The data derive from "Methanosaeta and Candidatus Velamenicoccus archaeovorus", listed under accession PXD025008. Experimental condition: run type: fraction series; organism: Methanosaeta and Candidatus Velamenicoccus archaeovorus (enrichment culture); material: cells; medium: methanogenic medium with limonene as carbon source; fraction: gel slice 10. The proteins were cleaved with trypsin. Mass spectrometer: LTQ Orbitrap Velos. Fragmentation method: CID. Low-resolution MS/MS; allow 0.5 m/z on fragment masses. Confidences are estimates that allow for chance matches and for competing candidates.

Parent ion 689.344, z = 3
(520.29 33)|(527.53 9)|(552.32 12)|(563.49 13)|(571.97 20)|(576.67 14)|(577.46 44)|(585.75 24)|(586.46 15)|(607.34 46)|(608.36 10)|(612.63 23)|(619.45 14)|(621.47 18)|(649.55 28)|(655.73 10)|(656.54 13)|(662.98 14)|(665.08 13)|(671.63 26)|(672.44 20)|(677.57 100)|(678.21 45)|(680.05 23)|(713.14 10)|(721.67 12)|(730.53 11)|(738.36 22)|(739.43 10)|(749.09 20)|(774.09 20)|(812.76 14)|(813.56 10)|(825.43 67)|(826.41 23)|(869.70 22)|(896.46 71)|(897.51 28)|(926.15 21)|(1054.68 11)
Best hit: QSIIQSGDKNVASMSGSASAK (near certain, 99%)
Modified residues: none
Matched intensity: 51%
Cleavages seen: 9 of 20
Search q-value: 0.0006
Neutral mass: 2065.010 Da
Fragment matches: 520.29 = y6 | 607.34 = y7 | 738.36 = y8 | 825.43 = y9 | 896.46 = y10 | 619.45 = y13^2 | 749.09 = y16^2 | 869.70 = y18^2 | 926.15 = y19^2 | 585.75 = b11^2 | 621.47 = b12^2 | 665.08 = b13^2 | 730.53 = b14^2 | 774.09 = b15^2 | 552.32 = b5-H2O | 608.36 = y7 13C | 739.43 = y8 13C | 826.41 = y9 13C | 897.51 = y10 13C